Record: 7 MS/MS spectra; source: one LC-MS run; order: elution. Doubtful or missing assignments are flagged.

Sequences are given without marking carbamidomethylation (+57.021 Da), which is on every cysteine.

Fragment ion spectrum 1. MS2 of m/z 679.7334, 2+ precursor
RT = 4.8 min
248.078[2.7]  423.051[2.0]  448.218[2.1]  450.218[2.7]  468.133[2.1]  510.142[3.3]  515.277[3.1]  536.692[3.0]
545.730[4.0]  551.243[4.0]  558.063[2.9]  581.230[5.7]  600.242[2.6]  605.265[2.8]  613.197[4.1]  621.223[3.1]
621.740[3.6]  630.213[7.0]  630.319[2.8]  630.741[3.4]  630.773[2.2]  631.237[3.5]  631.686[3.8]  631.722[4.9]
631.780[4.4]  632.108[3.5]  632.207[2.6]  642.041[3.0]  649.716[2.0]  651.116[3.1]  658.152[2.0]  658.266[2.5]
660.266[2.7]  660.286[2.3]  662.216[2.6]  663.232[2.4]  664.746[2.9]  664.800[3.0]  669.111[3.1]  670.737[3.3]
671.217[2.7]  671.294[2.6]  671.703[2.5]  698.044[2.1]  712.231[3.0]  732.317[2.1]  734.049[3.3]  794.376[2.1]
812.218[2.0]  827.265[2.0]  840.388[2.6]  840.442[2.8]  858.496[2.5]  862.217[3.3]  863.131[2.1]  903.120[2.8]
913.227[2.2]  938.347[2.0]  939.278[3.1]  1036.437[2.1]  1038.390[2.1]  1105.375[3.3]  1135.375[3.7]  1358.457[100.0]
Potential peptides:
- SHY(+79.97)Y(+79.97)DSDRR [0.40]
- SHY(+79.97)YDS(+79.97)DRR [0.20]
- S(+79.97)HYY(+79.97)DSDRR [0.15]
- S(+79.97)HYYDS(+79.97)DRR [0.05]
The site of the modification is ambiguous.
Marked peaks (first sequence):
248.078[2.7](?)  423.051[2.0](?)  448.218[2.1](?)  450.218[2.7](?)  468.133[2.1](b3)  510.142[3.3](?)  515.277[3.1](y4-H2O)  536.692[3.0](?)
545.730[4.0](?)  551.243[4.0](?)  558.063[2.9](?)  581.230[5.7](?)  600.242[2.6](?)  605.265[2.8](?)  613.197[4.1](?)  621.223[3.1](?)
621.740[3.6](?)  630.213[7.0](?)  630.319[2.8](?)  630.741[3.4](parent-H3PO4++)  630.773[2.2](?)  631.237[3.5](parent-H3PO4++ isotope)  631.686[3.8](?)  631.722[4.9](?)
631.780[4.4](?)  632.108[3.5](?)  632.207[2.6](?)  642.041[3.0](?)  649.716[2.0](?)  651.116[3.1](?)  658.152[2.0](?)  658.266[2.5](?)
660.266[2.7](?)  660.286[2.3](?)  662.216[2.6](?)  663.232[2.4](?)  664.746[2.9](?)  664.800[3.0](?)  669.111[3.1](?)  670.737[3.3](parent-H2O++)
671.217[2.7](parent-NH3++)  671.294[2.6](?)  671.703[2.5](?)  698.044[2.1](?)  712.231[3.0](?)  732.317[2.1](?)  734.049[3.3](?)  794.376[2.1](?)
812.218[2.0](?)  827.265[2.0](?)  840.388[2.6](?)  840.442[2.8](?)  858.496[2.5](?)  862.217[3.3](?)  863.131[2.1](?)  903.120[2.8](?)
913.227[2.2](b6)  938.347[2.0](?)  939.278[3.1](?)  1036.437[2.1](?)  1038.390[2.1](?)  1105.375[3.3](?)  1135.375[3.7](?)  1358.457[100.0](parent)

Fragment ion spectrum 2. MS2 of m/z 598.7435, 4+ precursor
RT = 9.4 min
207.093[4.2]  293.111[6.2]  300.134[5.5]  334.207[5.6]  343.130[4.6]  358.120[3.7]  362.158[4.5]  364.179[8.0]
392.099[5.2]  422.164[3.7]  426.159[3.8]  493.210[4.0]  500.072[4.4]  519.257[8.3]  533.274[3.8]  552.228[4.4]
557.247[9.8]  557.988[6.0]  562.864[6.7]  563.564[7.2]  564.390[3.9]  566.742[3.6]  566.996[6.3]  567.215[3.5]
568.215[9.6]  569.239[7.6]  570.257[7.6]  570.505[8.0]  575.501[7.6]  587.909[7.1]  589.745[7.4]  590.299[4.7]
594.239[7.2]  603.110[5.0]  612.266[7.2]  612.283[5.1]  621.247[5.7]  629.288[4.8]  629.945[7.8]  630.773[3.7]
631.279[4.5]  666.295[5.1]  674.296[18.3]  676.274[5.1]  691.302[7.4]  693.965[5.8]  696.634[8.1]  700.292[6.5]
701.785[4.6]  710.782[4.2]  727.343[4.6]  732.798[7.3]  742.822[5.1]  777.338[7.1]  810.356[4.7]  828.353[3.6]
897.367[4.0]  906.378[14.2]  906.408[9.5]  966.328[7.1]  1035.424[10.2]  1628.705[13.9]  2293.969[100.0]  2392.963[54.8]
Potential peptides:
- S(+79.97)HSDASVGSHSSTESEHGSSSPR [0.90]
- SHS(+79.97)DASVGSHSSTESEHGSSSPR [0.05]
The site of the modification is ambiguous.
Marked peaks (first sequence):
207.093[4.2](?)  293.111[6.2](?)  300.134[5.5](?)  334.207[5.6](?)  343.130[4.6](?)  358.120[3.7](?)  362.158[4.5](b8-H3PO4++)  364.179[8.0](y7++)
392.099[5.2](b3)  422.164[3.7](?)  426.159[3.8](?)  493.210[4.0](?)  500.072[4.4](?)  519.257[8.3](?)  533.274[3.8](y5)  552.228[4.4](?)
557.247[9.8](?)  557.988[6.0](?)  562.864[6.7](?)  563.564[7.2](?)  564.390[3.9](?)  566.742[3.6](?)  566.996[6.3](?)  567.215[3.5](b6-H3PO4)
568.215[9.6](?)  569.239[7.6](?)  570.257[7.6](?)  570.505[8.0](?)  575.501[7.6](?)  587.909[7.1](?)  589.745[7.4](?)  590.299[4.7](y6)
594.239[7.2](parent-H2O++++)  603.110[5.0](?)  612.266[7.2](?)  612.283[5.1](?)  621.247[5.7](?)  629.288[4.8](y19+++)  629.945[7.8](?)  630.773[3.7](y12++)
631.279[4.5](y12++ isotope)  666.295[5.1](b7-H3PO4)  674.296[18.3](y13++)  676.274[5.1](b14-H3PO4++)  691.302[7.4](?)  693.965[5.8](?)  696.634[8.1](y21+++)  700.292[6.5](?)
701.785[4.6](?)  710.782[4.2](?)  727.343[4.6](y7)  732.798[7.3](?)  742.822[5.1](y14++)  777.338[7.1](y15-H2O++)  810.356[4.7](b9-H3PO4)  828.353[3.6](?)
897.367[4.0](?)  906.378[14.2](?)  906.408[9.5](?)  966.328[7.1](?)  1035.424[10.2](y21-H2O++)  1628.705[13.9](y16)  2293.969[100.0](?)  2392.963[54.8](?)

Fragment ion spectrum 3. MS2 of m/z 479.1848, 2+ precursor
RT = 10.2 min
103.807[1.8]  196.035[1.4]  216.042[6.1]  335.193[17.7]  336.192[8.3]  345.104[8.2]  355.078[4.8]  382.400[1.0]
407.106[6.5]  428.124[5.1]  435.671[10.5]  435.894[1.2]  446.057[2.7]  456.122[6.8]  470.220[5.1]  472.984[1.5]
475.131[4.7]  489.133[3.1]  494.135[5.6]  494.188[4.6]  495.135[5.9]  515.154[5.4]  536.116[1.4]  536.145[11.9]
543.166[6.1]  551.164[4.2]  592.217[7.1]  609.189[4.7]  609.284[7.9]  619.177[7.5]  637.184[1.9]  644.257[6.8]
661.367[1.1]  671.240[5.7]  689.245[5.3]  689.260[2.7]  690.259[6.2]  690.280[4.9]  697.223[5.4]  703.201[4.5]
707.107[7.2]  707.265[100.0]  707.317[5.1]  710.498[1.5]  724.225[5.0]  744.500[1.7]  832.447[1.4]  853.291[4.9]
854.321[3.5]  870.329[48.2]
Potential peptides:
- SYY(+79.97)ETSK [0.95]
Marked peaks:
103.807[1.8](?)  196.035[1.4](?)  216.042[6.1](Y(ph) immonium)  335.193[17.7](y3)  336.192[8.3](?)  345.104[8.2](?)  355.078[4.8](?)  382.400[1.0](?)
407.106[6.5](?)  428.124[5.1](?)  435.671[10.5](y6++)  435.894[1.2](?)  446.057[2.7](?)  456.122[6.8](?)  470.220[5.1](?)  472.984[1.5](?)
475.131[4.7](?)  489.133[3.1](?)  494.135[5.6](b3)  494.188[4.6](?)  495.135[5.9](?)  515.154[5.4](?)  536.116[1.4](?)  536.145[11.9](internal YY(+79.97)E)
543.166[6.1](?)  551.164[4.2](?)  592.217[7.1](?)  609.189[4.7](?)  609.284[7.9](?)  619.177[7.5](?)  637.184[1.9](?)  644.257[6.8](?)
661.367[1.1](?)  671.240[5.7](?)  689.245[5.3](?)  689.260[2.7](y5-H2O)  690.259[6.2](?)  690.280[4.9](?)  697.223[5.4](?)  703.201[4.5](?)
707.107[7.2](?)  707.265[100.0](y5)  707.317[5.1](?)  710.498[1.5](?)  724.225[5.0](b5)  744.500[1.7](?)  832.447[1.4](?)  853.291[4.9](?)
854.321[3.5](?)  870.329[48.2](y6)

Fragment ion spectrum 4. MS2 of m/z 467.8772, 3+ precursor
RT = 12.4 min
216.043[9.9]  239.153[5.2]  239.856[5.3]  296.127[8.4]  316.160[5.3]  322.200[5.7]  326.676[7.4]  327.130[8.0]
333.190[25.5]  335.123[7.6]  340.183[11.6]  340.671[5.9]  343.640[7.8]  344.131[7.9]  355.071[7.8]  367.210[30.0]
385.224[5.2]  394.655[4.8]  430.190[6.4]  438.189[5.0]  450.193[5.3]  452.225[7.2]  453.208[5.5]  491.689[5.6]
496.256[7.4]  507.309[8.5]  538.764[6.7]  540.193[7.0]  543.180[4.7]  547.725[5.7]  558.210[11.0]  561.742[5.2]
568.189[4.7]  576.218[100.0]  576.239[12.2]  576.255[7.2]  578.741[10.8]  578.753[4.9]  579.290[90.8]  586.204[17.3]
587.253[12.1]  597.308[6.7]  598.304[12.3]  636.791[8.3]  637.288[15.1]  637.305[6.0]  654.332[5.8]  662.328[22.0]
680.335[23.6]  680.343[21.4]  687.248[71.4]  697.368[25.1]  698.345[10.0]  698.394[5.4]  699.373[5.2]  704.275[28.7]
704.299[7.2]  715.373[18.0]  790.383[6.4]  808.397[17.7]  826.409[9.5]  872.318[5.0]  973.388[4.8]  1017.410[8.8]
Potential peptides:
- EVRPDTQY(+79.97)TGR [0.99]
Marked peaks:
216.043[9.9](Y(ph) immonium)  239.153[5.2](?)  239.856[5.3](?)  296.127[8.4](?)  316.160[5.3](y3-NH3)  322.200[5.7](?)  326.676[7.4](?)  327.130[8.0](?)
333.190[25.5](y3)  335.123[7.6](?)  340.183[11.6](?)  340.671[5.9](b6-H2O++)  343.640[7.8](y5-H2O++)  344.131[7.9](y5-NH3++)  355.071[7.8](?)  367.210[30.0](b3-H2O)
385.224[5.2](b3)  394.655[4.8](y6-NH3++)  430.190[6.4](?)  438.189[5.0](?)  450.193[5.3](?)  452.225[7.2](?)  453.208[5.5](?)  491.689[5.6](?)
496.256[7.4](?)  507.309[8.5](?)  538.764[6.7](?)  540.193[7.0](?)  543.180[4.7](?)  547.725[5.7](?)  558.210[11.0](y4-H2O)  561.742[5.2](?)
568.189[4.7](?)  576.218[100.0](y4)  576.239[12.2](?)  576.255[7.2](?)  578.741[10.8](y9-NH3++)  578.753[4.9](?)  579.290[90.8](b5-H2O)  586.204[17.3](?)
587.253[12.1](y9++)  597.308[6.7](b5)  598.304[12.3](?)  636.791[8.3](y10++)  637.288[15.1](?)  637.305[6.0](?)  654.332[5.8](?)  662.328[22.0](?)
680.335[23.6](b6-H2O)  680.343[21.4](?)  687.248[71.4](y5-NH3)  697.368[25.1](?)  698.345[10.0](b6)  698.394[5.4](?)  699.373[5.2](?)  704.275[28.7](y5)
704.299[7.2](?)  715.373[18.0](?)  790.383[6.4](?)  808.397[17.7](b7-H2O)  826.409[9.5](b7)  872.318[5.0](?)  973.388[4.8](?)  1017.410[8.8](y8)

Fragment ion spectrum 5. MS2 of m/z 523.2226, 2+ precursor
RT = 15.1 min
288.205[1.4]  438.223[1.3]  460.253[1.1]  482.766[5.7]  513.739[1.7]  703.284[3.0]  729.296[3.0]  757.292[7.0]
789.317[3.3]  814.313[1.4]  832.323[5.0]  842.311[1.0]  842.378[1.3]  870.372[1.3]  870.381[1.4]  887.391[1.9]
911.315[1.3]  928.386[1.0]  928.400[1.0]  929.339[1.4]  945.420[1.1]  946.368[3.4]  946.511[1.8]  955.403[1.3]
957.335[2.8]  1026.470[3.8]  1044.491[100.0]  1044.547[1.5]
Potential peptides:
- VNEY(+79.97)VDAR [0.90]
Marked peaks:
288.205[1.4](?)  438.223[1.3](?)  460.253[1.1](y4)  482.766[5.7](?)  513.739[1.7](?)  703.284[3.0](y5)  729.296[3.0](?)  757.292[7.0](?)
789.317[3.3](?)  814.313[1.4](y6-H2O)  832.323[5.0](y6)  842.311[1.0](?)  842.378[1.3](?)  870.372[1.3](?)  870.381[1.4](?)  887.391[1.9](?)
911.315[1.3](?)  928.386[1.0](?)  928.400[1.0](?)  929.339[1.4](y7-NH3)  945.420[1.1](?)  946.368[3.4](y7)  946.511[1.8](?)  955.403[1.3](?)
957.335[2.8](?)  1026.470[3.8](?)  1044.491[100.0](?)  1044.547[1.5](?)

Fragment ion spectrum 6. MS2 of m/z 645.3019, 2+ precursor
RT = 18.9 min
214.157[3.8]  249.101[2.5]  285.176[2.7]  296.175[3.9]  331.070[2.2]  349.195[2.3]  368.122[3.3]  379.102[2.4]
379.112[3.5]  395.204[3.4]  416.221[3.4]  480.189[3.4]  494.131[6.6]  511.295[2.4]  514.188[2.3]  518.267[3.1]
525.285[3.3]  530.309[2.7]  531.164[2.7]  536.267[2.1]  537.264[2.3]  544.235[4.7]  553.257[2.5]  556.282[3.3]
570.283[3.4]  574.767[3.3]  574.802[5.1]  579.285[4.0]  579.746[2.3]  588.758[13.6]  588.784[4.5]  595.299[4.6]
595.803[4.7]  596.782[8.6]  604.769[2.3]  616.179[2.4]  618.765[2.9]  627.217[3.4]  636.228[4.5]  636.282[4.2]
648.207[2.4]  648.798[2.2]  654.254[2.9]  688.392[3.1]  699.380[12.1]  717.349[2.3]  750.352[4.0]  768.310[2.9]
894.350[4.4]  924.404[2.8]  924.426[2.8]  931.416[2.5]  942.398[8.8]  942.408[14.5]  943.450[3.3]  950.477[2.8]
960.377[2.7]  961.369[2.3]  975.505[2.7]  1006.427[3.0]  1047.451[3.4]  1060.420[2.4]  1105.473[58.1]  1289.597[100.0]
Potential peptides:
- LAYY(+79.97)STVQHK [0.99]
Marked peaks:
214.157[3.8](?)  249.101[2.5](?)  285.176[2.7](?)  296.175[3.9](?)  331.070[2.2](?)  349.195[2.3](?)  368.122[3.3](?)  379.102[2.4](?)
379.112[3.5](?)  395.204[3.4](y3-NH3)  416.221[3.4](?)  480.189[3.4](?)  494.131[6.6](internal YY(+79.97)S)  511.295[2.4](y4)  514.188[2.3](?)  518.267[3.1](?)
525.285[3.3](?)  530.309[2.7](?)  531.164[2.7](?)  536.267[2.1](?)  537.264[2.3](?)  544.235[4.7](y8-H2O++)  553.257[2.5](?)  556.282[3.3](?)
570.283[3.4](?)  574.767[3.3](?)  574.802[5.1](?)  579.285[4.0](?)  579.746[2.3](?)  588.758[13.6](y9++)  588.784[4.5](?)  595.299[4.6](?)
595.803[4.7](?)  596.782[8.6](?)  604.769[2.3](?)  616.179[2.4](?)  618.765[2.9](?)  627.217[3.4](?)  636.228[4.5](?)  636.282[4.2](?)
648.207[2.4](?)  648.798[2.2](?)  654.254[2.9](?)  688.392[3.1](?)  699.380[12.1](y6)  717.349[2.3](?)  750.352[4.0](?)  768.310[2.9](?)
894.350[4.4](?)  924.404[2.8](y7-H2O)  924.426[2.8](?)  931.416[2.5](?)  942.398[8.8](?)  942.408[14.5](y7)  943.450[3.3](?)  950.477[2.8](?)
960.377[2.7](?)  961.369[2.3](?)  975.505[2.7](?)  1006.427[3.0](b8)  1047.451[3.4](?)  1060.420[2.4](?)  1105.473[58.1](y8)  1289.597[100.0](parent)

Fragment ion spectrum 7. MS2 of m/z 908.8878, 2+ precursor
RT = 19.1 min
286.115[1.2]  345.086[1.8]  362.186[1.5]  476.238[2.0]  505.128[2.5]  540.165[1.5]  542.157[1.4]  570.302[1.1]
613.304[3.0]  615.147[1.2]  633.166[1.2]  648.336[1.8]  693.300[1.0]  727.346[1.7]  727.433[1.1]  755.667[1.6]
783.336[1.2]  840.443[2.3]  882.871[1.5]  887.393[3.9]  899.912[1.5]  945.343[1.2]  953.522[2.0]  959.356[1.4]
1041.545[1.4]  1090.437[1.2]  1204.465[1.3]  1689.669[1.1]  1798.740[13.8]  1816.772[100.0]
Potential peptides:
- TY(+79.97)CQSGSLLNHNTNK [0.85]
Marked peaks:
286.115[1.2](?)  345.086[1.8](b2)  362.186[1.5](?)  476.238[2.0](y4)  505.128[2.5](?)  540.165[1.5](?)  542.157[1.4](?)  570.302[1.1](?)
613.304[3.0](y5)  615.147[1.2](?)  633.166[1.2](b4)  648.336[1.8](?)  693.300[1.0](?)  727.346[1.7](y6)  727.433[1.1](?)  755.667[1.6](?)
783.336[1.2](?)  840.443[2.3](y7)  882.871[1.5](?)  887.393[3.9](?)  899.912[1.5](?)  945.343[1.2](?)  953.522[2.0](y8)  959.356[1.4](?)
1041.545[1.4](?)  1090.437[1.2](b9)  1204.465[1.3](b10)  1689.669[1.1](?)  1798.740[13.8](?)  1816.772[100.0](parent)

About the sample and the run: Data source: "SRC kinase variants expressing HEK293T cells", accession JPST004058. Species of origin: Homo sapiens. Sample details: strain: HEK293T; material: cell lysate; extract: TiO2 phosphopeptide enrichment. enzyme=trypsin.